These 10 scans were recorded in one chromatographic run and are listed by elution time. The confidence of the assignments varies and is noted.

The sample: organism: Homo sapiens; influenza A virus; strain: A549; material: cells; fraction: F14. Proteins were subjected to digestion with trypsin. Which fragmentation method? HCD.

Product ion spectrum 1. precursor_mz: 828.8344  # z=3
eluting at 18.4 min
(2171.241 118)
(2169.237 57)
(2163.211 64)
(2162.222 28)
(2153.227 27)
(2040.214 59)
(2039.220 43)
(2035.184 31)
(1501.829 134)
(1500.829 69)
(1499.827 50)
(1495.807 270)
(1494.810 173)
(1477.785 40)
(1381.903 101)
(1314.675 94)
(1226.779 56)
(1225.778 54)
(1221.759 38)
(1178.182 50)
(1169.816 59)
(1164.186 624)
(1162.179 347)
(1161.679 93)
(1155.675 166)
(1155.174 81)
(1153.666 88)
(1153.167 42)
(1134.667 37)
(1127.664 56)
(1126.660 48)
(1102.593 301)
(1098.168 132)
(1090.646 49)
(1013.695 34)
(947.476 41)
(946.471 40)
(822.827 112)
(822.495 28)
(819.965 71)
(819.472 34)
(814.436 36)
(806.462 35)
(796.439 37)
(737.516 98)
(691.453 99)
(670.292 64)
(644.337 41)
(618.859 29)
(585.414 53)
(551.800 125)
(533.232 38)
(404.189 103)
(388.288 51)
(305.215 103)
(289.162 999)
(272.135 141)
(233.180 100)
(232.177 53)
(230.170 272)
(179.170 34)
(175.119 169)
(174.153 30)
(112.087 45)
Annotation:
- 112.09: imm(R-NH3)
- 175.12: y1
- 272.14: y2-NH3
- 289.16: y2
- 305.22: tag ion
- 404.19: y3
- 533.23: y4
- 551.80: y6 2+
- 585.41: b2 2+
- 670.29: y5
- 691.45: b4 2+
- 737.52: b1
- 814.44: int DK[TMTpro]HE
- 822.50: parent-H2O 3+
- 822.83: parent-NH3 3+
- 1098.17: b8 2+
- 1102.59: y6
- 1169.82: b2
- 1314.68: y8
- 1381.90: b4
Ranking:
1. [TMTpro]-K[TMTpro]K[TMTpro]PDK[TMTpro]HEDNR selected as M+1	high, 99%
Cleavages seen: 8 of 9; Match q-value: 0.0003; Protein match: LIM domain only protein 7 (LMO7, Q8WWI1)

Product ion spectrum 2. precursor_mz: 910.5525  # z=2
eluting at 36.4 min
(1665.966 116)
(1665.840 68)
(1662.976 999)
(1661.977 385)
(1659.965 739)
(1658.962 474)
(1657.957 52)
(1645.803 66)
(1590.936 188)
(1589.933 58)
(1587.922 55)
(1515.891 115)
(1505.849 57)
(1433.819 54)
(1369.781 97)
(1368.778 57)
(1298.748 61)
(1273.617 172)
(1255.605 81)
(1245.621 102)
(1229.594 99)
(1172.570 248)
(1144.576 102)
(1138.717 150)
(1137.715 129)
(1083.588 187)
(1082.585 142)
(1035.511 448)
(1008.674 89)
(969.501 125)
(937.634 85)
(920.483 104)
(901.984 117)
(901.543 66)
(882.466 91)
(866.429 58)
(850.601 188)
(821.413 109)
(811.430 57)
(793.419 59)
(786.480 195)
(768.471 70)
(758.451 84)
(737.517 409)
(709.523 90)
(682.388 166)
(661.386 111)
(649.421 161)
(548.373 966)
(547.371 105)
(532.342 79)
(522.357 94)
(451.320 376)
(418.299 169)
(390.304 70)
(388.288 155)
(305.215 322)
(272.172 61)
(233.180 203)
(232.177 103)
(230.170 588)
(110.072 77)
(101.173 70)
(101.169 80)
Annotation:
- 305.22: tag ion
- 451.32: y1
- 522.36: y2
- 682.39: y3
- 709.52: a1
- 737.52: b1
- 793.42: y4-H2O
- 811.43: y4
- 850.60: b2
- 882.47: y5
- 901.54: parent-NH3 2+
- 937.63: b3
- 969.50: y6
- 1008.67: b4
- 1082.59: y7
- 1083.59: y7 iso1
- 1137.72: b5
- 1138.72: b5 iso1
- 1368.78: b7
- 1369.78: b7 iso1
Ranking:
1. [TMTpro]-K[TMTpro]LSAEC[Carbamidomethyl]AK[TMTpro] selected as M+1	high, 99%
Cleavages seen: 7 of 7; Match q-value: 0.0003; Protein match: Insulin-degrading enzyme (IDE, P14735)

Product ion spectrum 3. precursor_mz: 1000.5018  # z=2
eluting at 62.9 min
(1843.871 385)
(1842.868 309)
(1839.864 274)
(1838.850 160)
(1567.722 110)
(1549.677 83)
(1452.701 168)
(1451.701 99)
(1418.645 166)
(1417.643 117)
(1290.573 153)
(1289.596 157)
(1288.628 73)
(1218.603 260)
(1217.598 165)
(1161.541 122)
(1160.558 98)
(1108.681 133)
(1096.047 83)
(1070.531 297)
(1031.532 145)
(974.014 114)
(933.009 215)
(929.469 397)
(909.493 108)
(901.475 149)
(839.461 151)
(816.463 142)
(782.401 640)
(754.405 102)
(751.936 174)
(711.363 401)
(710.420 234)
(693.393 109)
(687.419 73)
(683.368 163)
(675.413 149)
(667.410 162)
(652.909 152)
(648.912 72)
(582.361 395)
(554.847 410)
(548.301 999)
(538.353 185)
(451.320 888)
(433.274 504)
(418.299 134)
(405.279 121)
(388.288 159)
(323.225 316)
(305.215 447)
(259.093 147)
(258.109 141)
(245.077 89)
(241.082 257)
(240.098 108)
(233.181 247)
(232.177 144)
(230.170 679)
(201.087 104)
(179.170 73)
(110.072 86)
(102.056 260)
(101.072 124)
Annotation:
- 101.07: imm(Q)
- 102.06: imm(E)
- 240.10: int EQ-H2O
- 258.11: int EQ
- 305.22: tag ion
- 405.28: a1
- 433.27: b1
- 451.32: y1
- 548.30: b2
- 582.36: y2
- 683.37: a3
- 693.39: y3-NH3
- 710.42: y3
- 711.36: b3
- 754.41: a4
- 782.40: b4
- 839.46: y4
- 901.48: a5
- 929.47: b5
- 1070.53: y6
- 1217.60: y7
- 1218.60: y7 iso1
- 1288.63: y8
- 1417.64: b9
- 1418.65: b9 iso1
- 1451.70: y9
- 1452.70: y9 iso1
Ranking:
1. [TMTpro]-QDYAFAC[Carbamidomethyl]EQMK[TMTpro] selected as M+1	high, 99%
Cleavages seen: 9 of 10; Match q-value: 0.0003; Protein match: Leukocyte receptor cluster member 8 (LENG8, Q96PV6)

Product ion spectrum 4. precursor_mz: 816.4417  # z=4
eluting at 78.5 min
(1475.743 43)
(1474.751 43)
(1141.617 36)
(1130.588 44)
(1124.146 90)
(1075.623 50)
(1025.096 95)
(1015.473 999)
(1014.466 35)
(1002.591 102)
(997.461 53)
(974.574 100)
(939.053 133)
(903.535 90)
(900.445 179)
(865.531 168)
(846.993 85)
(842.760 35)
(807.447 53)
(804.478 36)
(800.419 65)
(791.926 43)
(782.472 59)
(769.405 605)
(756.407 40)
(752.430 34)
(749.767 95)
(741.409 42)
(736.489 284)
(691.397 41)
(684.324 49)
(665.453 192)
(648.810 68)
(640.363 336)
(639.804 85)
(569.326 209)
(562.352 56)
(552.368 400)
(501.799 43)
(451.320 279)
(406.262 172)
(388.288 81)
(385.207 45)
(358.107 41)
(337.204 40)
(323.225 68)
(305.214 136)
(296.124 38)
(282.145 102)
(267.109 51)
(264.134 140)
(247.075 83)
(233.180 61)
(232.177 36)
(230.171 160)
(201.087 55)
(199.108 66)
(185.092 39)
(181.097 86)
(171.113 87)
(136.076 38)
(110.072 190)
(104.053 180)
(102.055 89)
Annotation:
- 102.06: imm(E)
- 104.05: imm(M)
- 110.07: imm(H)
- 136.08: imm(Y)
- 171.11: int PT-CO
- 181.10: int PT-H2O
- 199.11: int PT
- 201.09: int AE
- 247.08: int MD
- 267.11: int EH
- 305.21: tag ion
- 385.21: int AALE
- 406.26: b1
- 451.32: y1
- 501.80: y6 2+
- 552.37: y2
- 562.35: int EK[TMTpro]
- 569.33: b2
- 640.36: b3
- 665.45: y3
- 691.40: int EK[TMTpro]E
- 736.49: y4
- 741.41: a4
- 749.77: y15 3+
- 769.41: b4
- 782.47: y8 2+
- 804.48: int LEK[TMTpro]E
- 842.76: b17 3+
- 846.99: y9 2+
- 865.53: y5
- 900.45: b5
- 903.54: y10 2+
- 939.05: y11 2+
- 974.57: y12 2+
- 997.46: b6-H2O
- 1002.59: y6
- 1015.47: b6
- 1025.10: y13 2+
- 1075.62: y14 2+
- 1124.15: y15 2+
- 1130.59: b15 2+
Ranking:
1. [TMTpro]-TYAEMDPTTAALEK[TMTpro]EHEAITK[TMTpro] selected as M+1	high, 99%
Cleavages seen: 19 of 20; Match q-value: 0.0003; Protein match: Histone acetyltransferase KAT8 (KAT8, Q9H7Z6)

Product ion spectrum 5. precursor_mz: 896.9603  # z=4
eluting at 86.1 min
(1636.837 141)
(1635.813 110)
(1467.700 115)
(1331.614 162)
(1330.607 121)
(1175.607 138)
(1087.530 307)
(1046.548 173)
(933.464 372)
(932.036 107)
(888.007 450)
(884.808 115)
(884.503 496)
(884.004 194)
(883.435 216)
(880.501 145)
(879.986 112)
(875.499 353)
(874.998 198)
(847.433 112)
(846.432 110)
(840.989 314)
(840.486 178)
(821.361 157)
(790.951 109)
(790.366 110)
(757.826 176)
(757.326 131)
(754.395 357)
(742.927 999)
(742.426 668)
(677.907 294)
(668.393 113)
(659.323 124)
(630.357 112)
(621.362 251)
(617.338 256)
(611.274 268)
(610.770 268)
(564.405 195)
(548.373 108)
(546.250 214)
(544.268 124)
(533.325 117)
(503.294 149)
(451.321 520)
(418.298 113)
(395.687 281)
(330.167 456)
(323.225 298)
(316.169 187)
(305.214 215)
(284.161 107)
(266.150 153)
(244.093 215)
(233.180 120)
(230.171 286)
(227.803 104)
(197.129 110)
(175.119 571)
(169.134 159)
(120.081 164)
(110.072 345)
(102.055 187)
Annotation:
- 102.06: imm(E)
- 110.07: imm(H)
- 120.08: imm(F)
- 175.12: y1
- 266.15: int PVS-H2O
- 284.16: int PVS
- 305.21: tag ion
- 418.30: b1
- 503.29: y4
- 533.33: b2
- 544.27: y9 2+
- 617.34: y5
- 621.36: b8 2+
- 677.91: b9 2+
- 742.43: b10 2+
- 742.93: b10 2+ iso1
- 754.40: y6
- 790.95: b11 2+
- 840.49: b12 2+
- 840.99: b12 2+ iso1
- 875.00: b13-H2O 2+
- 875.50: b13-H2O 2+ iso1
- 883.44: y7
- 884.00: b13 2+
- 884.50: b13 2+ iso1
- 932.04: b14-NH3 2+
- 1087.53: y9
- 1330.61: y11
- 1331.61: y11 iso1
Ranking:
1. [TMTpro]-LDQDRLPVIEPVSINEENEGFEHNTQVR selected as M+3	low, 50%
2. [TMTpro]-LDQDRLPVIEPVSIN[Deamidated]EENEGFEHNTQVR selected as M+2	very low, 35%
3. [TMTpro]-LDQDRLPVIEPVSINEEN[Deamidated]EGFEHNTQVR selected as M+2	very low, 10%
The 1 Da shift has two readings: isotope or deamidation.
Protein match: Non-structural maintenance of chromosomes element 4 homolog A (NSMCE4A, Q9NXX6)

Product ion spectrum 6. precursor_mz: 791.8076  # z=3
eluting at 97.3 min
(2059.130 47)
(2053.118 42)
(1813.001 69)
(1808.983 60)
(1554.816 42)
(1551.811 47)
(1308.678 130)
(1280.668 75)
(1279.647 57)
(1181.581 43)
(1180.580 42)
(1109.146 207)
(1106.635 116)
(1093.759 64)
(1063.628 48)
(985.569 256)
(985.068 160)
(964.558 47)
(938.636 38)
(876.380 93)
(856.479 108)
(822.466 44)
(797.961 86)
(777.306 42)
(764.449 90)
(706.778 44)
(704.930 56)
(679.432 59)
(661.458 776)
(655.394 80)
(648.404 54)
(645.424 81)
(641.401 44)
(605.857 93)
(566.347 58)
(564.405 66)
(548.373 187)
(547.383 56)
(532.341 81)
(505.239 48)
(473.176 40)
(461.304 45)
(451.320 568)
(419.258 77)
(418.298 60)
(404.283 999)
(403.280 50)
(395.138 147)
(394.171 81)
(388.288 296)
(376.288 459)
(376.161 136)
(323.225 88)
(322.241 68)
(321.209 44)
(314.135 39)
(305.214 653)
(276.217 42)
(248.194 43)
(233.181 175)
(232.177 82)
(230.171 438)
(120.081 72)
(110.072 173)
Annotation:
- 305.21: tag ion
- 418.30: b1
- 451.32: y1
- 566.35: y2
- 605.86: b5 2+
- 655.39: b6 2+
- 679.43: y3
- 704.93: b7 2+
- 797.96: b9 2+
- 964.56: y6
- 1063.63: y7
Ranking:
1. [TMTpro]-LK[TMTpro]C[Carbamidomethyl]EAVVADVLDK[TMTpro] selected as M+1	fairly high, 90%
Cleavages seen: 8 of 12; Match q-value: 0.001; Protein match: Peroxisomal multifunctional enzyme type 2 (HSD17B4, P51659)

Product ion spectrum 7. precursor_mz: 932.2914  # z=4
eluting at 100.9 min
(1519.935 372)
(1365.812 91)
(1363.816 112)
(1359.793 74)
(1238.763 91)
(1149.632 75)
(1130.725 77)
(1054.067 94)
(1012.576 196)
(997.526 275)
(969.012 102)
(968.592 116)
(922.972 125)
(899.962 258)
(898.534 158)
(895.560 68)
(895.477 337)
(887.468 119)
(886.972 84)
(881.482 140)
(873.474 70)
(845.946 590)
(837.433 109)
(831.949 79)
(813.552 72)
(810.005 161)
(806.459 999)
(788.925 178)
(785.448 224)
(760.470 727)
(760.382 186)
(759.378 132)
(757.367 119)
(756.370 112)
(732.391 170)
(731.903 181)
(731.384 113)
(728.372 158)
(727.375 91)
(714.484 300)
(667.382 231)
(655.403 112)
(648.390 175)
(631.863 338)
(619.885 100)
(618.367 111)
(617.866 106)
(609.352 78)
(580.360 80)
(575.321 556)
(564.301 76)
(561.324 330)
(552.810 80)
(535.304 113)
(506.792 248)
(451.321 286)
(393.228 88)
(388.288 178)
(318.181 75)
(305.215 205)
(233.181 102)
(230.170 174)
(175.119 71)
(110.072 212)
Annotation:
- 110.07: imm(H)
- 305.22: tag ion
- 318.18: int FGI
- 393.23: b4 2+
- 451.32: y1
- 506.79: b6 2+
- 535.30: b2
- 564.30: b12 3+
- 575.32: b7 2+
- 580.36: y2
- 619.89: y5 2+
- 631.86: b8 2+
- 648.39: b3
- 655.40: y6 2+
- 667.38: b9 2+
- 714.48: int PLAK[TMTpro]
- 731.90: b10 2+
- 760.47: y8 2+
- 785.45: b4
- 788.93: b11 2+
- 806.46: y4
- 810.01: y9 2+
- 837.43: b12-NH3 2+
- 845.95: b12 2+
- 886.97: b13-NH3 2+
- 887.47: b13-NH3 2+ iso1
- 895.48: b13 2+
- 898.53: b5
- 968.59: y12 2+
- 969.01: b14 2+
- 997.53: b15 2+
- 1012.58: b6
- 1054.07: b16 2+
- 1149.63: b7
- 1238.76: y5
- 1519.94: y8
Ranking:
1. [TMTpro]-TELHLNHLAENNVFGIVPLAK[TMTpro]PEEK[TMTpro] selected as M+1	high, 99%
Cleavages seen: 21 of 24; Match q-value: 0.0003; Protein match: Unconventional myosin-XVIIIa (MYO18A, Q92614)

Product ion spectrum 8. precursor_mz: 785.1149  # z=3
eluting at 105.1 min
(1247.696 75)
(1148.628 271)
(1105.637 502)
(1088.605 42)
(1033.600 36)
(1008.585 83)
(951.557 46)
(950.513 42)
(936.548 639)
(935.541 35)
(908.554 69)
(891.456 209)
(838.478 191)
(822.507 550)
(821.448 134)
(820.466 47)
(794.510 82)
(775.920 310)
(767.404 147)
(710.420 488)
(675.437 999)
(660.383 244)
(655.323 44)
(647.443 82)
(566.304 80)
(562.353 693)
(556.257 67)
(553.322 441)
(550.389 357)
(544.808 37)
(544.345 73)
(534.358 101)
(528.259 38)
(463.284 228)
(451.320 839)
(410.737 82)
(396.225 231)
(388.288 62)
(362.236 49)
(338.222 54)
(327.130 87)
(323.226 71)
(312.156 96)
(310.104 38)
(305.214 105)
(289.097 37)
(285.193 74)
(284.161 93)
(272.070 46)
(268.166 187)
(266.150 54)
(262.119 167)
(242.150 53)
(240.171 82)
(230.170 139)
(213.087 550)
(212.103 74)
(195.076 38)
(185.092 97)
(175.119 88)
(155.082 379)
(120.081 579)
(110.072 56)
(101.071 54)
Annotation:
- 101.07: imm(Q)
- 120.08: imm(F)
- 155.08: int PG
- 185.09: int PD-CO
- 212.10: int NP
- 213.09: int PD
- 242.15: int LQ
- 262.12: int FN
- 268.17: int PGL
- 289.10: int QC[Carbamidomethyl]
- 305.21: tag ion
- 312.16: int PDV
- 327.13: int NPD
- 362.24: b1
- 396.23: int PGLQ
- 451.32: y1
- 463.28: b2
- 534.36: a3
- 544.35: b3-H2O
- 544.81: y7-NH3 2+
- 550.39: y2
- 553.32: y7 2+
- 556.26: int PGLQC[Carbamidomethyl]
- 562.35: b3
- 647.44: a4
- 655.32: int PGLQC[Carbamidomethyl]V
- 675.44: b4
- 710.42: y3
- 794.51: a5
- 820.47: y4-H2O
- 821.45: y4-NH3
- 822.51: b5
- 838.48: y4
- 908.55: a6
- 936.55: b6
- 951.56: y5
- 1008.59: y6
- 1033.60: b7
- 1088.61: y7-NH3
- 1105.64: y7
- 1148.63: b8
- 1247.70: b9
Ranking:
1. [TMTpro]-GTVLFNPDVPGLQC[Carbamidomethyl]VK[TMTpro] selected as M+1	high, 99%
Cleavages seen: 15 of 15; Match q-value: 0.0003; Protein match: Nuclear receptor subfamily 0 group B member 1 (NR0B1, P51843)

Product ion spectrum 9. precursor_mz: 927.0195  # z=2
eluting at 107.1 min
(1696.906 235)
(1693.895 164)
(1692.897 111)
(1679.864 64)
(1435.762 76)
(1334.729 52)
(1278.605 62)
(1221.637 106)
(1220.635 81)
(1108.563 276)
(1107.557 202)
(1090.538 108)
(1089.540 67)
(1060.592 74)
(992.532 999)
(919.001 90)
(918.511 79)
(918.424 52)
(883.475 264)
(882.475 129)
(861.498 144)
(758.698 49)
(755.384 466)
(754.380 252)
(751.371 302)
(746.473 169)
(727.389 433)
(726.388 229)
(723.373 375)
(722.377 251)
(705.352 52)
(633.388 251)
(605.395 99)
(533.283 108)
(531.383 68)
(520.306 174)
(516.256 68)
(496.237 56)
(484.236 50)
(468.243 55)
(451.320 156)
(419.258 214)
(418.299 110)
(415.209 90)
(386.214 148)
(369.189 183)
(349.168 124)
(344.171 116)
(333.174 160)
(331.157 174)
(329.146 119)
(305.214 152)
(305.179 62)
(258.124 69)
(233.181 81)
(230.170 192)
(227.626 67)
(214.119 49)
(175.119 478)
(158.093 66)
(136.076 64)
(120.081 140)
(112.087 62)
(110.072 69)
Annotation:
- 112.09: imm(R-NH3)
- 120.08: imm(F)
- 158.09: y1-NH3
- 175.12: y1
- 305.21: tag ion
- 369.19: y3-NH3
- 386.21: y3
- 419.26: b1
- 516.26: y4-NH3
- 520.31: b2
- 533.28: y4
- 605.40: a3
- 633.39: b3
- 746.47: b4
- 861.50: b5
- 918.51: b6
- 992.53: y9
- 1060.59: b8
- 1090.54: y10-NH3
- 1107.56: y10
- 1108.56: y10 iso1
- 1220.64: y11
- 1221.64: y11 iso1
Ranking:
1. [TMTpro]-NTLLN[Deamidated]GAAIFFPNR	high, 99%
Cleavages seen: 10 of 13; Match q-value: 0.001; Protein match: Zinc finger ZZ-type and EF-hand domain-containing protein 1 (ZZEF1, O43149)

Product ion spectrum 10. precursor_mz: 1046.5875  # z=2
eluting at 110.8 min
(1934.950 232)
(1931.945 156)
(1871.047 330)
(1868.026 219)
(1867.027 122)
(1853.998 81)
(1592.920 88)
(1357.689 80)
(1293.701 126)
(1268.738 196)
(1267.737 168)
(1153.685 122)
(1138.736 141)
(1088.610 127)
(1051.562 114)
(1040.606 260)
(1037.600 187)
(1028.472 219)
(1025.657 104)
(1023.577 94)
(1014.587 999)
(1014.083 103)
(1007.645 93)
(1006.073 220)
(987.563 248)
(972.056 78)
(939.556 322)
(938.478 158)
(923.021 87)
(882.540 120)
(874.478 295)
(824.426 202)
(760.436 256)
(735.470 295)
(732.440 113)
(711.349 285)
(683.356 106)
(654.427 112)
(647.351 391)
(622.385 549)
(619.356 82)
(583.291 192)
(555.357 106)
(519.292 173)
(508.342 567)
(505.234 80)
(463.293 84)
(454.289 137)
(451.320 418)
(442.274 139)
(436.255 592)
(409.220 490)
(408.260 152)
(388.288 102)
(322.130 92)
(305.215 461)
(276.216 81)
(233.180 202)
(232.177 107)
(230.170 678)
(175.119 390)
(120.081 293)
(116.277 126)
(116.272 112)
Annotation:
- 120.08: imm(F)
- 305.22: tag ion
- 408.26: a1
- 436.26: b1
- 451.32: y1
- 508.34: y2
- 519.29: b2-CH4SO
- 583.29: b2
- 622.39: y3
- 647.35: b3-CH4SO
- 683.36: a3
- 711.35: b3
- 735.47: y4
- 760.44: b4-CH4SO
- 824.43: b4
- 874.48: b5-CH4SO
- 882.54: y5
- 938.48: b5
- 939.56: y6
- 987.56: b6-CH4SO
- 1014.08: parent-CH4SO 2+
- 1014.59: parent-CH4SO 2+ iso1
- 1023.58: y7-NH3
- 1040.61: y7
- 1051.56: b6
- 1088.61: b7-CH4SO
- 1153.69: y8
- 1267.74: y9
- 1268.74: y9 iso1
Ranking:
1. [TMTpro]-MM[Oxidation]QINLTGFLNGK[TMTpro] selected as M+1	high, 98%
Cleavages seen: 12 of 12; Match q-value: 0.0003; Protein match: Serine/arginine repetitive matrix protein 1 (SRRM1, Q8IYB3)